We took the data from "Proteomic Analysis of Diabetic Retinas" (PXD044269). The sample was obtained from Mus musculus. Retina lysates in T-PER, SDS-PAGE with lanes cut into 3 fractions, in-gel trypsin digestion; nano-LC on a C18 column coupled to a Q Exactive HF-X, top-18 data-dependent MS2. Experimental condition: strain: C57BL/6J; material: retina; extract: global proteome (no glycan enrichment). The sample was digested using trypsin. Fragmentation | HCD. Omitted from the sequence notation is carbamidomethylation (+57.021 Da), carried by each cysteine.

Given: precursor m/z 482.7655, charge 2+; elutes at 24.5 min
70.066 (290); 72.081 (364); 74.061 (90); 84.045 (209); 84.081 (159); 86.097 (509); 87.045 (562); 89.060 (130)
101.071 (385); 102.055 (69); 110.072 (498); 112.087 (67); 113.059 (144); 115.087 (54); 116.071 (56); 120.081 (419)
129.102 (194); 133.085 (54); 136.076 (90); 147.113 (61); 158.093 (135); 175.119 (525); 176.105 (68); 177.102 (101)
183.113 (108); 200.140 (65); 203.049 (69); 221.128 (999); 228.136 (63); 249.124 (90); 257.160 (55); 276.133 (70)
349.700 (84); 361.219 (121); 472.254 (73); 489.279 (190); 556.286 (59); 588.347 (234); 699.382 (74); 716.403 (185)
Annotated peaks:
a2: 221.128
y1: 175.119
imm F: 120.081
imm Q: 101.071
imm V: 72.081
y5: 588.347
imm Q-NH3: 84.045
y4: 489.279
y6: 716.403
y1-NH3: 158.093
y3: 361.219
b2: 249.124
a1: 74.061
y6-H2O++: 349.700
y6-NH3: 699.382
y4-NH3: 472.254
internal-FQ: 276.133
imm R-NH3: 112.087
internal-QV-CO: 200.140
internal-QV: 228.136
y2-NH3: 257.160
Interpretation: TFQVQSVR
ID confidence: near certain
Next best: none
PTMs: none
Molecular formula: C42H69N13O13
Monoisotopic mass: 963.5138 Da
Share of listed intensity explained: 58%
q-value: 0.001
From protein: Beta-crystallin A4 (Cryba4, Q9JJV0)
Location: 185-192
Measured neutral mass: 963.516 Da
Peptide ends: one end was not made by the enzyme
Stretches of unproven order: T1-F2, S6-V7